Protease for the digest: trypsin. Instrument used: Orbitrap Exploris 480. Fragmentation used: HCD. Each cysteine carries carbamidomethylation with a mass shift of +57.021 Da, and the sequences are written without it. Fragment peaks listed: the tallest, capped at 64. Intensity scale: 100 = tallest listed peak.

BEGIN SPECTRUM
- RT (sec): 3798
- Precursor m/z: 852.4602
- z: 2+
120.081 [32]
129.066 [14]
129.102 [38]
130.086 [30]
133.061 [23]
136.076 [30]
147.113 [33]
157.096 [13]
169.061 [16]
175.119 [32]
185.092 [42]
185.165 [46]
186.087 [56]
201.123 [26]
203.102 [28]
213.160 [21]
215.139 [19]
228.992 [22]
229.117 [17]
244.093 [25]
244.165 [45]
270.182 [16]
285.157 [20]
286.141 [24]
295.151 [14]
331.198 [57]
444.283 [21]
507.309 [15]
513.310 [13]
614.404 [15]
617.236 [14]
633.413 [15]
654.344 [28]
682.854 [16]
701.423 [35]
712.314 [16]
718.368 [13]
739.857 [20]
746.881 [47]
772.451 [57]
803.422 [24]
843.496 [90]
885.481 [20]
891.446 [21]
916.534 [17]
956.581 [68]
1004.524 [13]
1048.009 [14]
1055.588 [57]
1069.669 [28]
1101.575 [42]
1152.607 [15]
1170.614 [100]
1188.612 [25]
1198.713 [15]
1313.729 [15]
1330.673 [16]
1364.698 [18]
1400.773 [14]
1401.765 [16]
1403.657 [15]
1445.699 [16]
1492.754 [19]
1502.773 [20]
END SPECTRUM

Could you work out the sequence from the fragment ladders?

Precursor m/z 852.4602, charge 2+, neutral mass 1702.906 Da.

y series (read from the C-terminus; start 19.018, water plus a proton):
y1 147.113: +128.095 = K
y2 244.165: +97.052 = P
y3 331.198: +87.033 = S
y4 444.283: +113.085 = L/I
y(n) 701.423: +257.140 = a gap, perhaps E + K, or R + T
y(n) 772.451: +71.028 = A
y(n) 843.496: +71.045 = A
y(n) 956.581: +113.085 = L/I
y(n) 1069.669: +113.088 = L/I
y(n) 1198.713: +129.044 = a gap consistent with E
y(n) 1313.729: +115.016 = D
y(n) 1400.773: +87.044 = S
Spacing between the final y ion and MH+: 303.14 = a gap, perhaps M(+15.99) + R

These steps get as far as [303.14]SD[129.044]LLAA[257.140]LSPK, leaving the gaps open. Mass does not tell L from I, so L stands for either.

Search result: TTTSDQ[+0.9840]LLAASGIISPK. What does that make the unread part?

TTT weighs 303.143, for the gap of 303.14.
Q[+0.9840] weighs 129.043, for the gap of 129.044.
SGI weighs 257.138, for the gap of 257.140.
The whole peptide comes to 1702.899 Da, against 1702.906 measured.

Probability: 99%
Assignments:
* 147.113 = y1
* 244.165 = y2
* 331.198 = y3
* 444.283 = y4
* 701.423 = y7
* 772.451 = y8
* 843.496 = y9
* 956.581 = y10
* 1069.669 = y11
* 1198.713 = y12
* 1313.729 = y13
* 1400.773 = y14
* 203.102 = b2
* 129.102 = y1-H2O
* 130.086 = y1-NH3
* 185.092 = b2-H2O
* 286.141 = b3-H2O
* 617.236 = b6-H2O
* 1401.765 = y14 isotope